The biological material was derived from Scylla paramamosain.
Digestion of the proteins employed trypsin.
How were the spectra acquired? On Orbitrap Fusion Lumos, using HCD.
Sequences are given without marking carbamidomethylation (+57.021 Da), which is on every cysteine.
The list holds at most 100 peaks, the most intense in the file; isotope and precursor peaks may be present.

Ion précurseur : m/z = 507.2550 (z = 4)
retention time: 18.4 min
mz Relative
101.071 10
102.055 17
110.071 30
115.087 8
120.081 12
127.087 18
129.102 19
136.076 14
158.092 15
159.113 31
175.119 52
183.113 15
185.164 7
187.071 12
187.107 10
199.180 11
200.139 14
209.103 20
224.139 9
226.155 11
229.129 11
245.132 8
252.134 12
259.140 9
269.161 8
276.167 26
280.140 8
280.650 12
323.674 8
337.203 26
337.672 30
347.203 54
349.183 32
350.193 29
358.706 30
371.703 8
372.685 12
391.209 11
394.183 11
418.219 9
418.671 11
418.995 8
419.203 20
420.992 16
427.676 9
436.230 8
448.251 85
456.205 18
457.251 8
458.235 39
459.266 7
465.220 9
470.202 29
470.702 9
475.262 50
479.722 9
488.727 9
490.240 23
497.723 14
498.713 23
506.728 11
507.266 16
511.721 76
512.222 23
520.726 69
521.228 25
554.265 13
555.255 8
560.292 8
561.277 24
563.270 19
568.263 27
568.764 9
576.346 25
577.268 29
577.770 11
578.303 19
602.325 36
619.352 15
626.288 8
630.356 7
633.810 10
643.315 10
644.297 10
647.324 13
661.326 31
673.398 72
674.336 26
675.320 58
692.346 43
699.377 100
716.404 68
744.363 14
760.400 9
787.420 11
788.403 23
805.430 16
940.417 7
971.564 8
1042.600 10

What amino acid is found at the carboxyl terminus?
R, arginine.

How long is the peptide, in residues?
It contains 18 residues.

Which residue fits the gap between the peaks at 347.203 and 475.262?
With a residue mass of 128.059, glutamine (Q) matches the gap of 128.059.

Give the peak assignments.
101.071 is Imm-Q | 102.055 is Imm-E | 110.071 is Imm-H | 158.092 is y1-NH3 | 159.113 is a2 | 175.119 is y1 | 187.107 is b2 | 229.129 is y4-H2O^2 | 259.140 is y2-NH3 | 276.167 is y2 | 347.203 is y3 | 457.251 is y4-H2O | 458.235 is y4-NH3 | 470.202 is b8^2 | 470.702 is b8^2 isotope | 475.262 is y4 | 511.721 is b9-H2O^2 | 512.222 is b9-H2O^2 isotope | 520.726 is b9^2 | 521.228 is b9^2 isotope | 568.263 is b10-H2O^2 | 568.764 is b10-H2O^2 isotope | 577.268 is b10^2 | 577.770 is b10^2 isotope | 633.810 is b11^2 | 643.315 is y6-H2O | 644.297 is y6-NH3 | 661.326 is y6 | 674.336 is b12-H2O^2 | 760.400 is y7

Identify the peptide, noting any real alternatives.
SVM(ox)EHTTHTLLVGEQATR [99%]